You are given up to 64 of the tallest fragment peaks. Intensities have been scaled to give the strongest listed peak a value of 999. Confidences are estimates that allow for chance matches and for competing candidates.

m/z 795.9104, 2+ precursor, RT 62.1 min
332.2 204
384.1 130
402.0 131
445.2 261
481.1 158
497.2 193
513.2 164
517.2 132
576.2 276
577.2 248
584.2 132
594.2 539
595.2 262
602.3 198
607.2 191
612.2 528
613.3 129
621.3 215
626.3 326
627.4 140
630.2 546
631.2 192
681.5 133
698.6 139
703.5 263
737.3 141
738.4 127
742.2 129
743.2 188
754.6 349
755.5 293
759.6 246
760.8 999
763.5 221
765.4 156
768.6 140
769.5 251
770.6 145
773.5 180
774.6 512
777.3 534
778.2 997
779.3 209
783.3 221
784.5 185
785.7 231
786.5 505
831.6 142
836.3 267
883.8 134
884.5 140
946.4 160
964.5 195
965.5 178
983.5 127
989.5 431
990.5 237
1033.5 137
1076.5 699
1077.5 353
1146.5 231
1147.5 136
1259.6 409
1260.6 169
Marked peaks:
332.2: y3
445.2: y4
989.5: y9
1076.5: y10
703.5: y13²⁺
402.0: b4
602.3: b6
1033.5: b10
1146.5: b11
1259.6: b12
384.1: b4-H2O
497.2: b5-H2O
584.2: b6-H2O
742.2: b8-H2O
786.5: precursor-H2O²⁺
990.5: y9 13C
1077.5: y10 13C
1147.5: b11 13C
1260.6: b12 13C
Candidate: [+57.0215]-AGDTLSGTC[+57.0215]LLIANK 0.65 or anything else 0.35

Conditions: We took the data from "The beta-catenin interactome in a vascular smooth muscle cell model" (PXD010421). The sample derives from Rattus norvegicus. Digestion protease: trypsin. Spectra were acquired by CID fragmentation; the instrument was LTQ Orbitrap Elite. Low-resolution MS/MS; allow 0.5 m/z on fragment masses.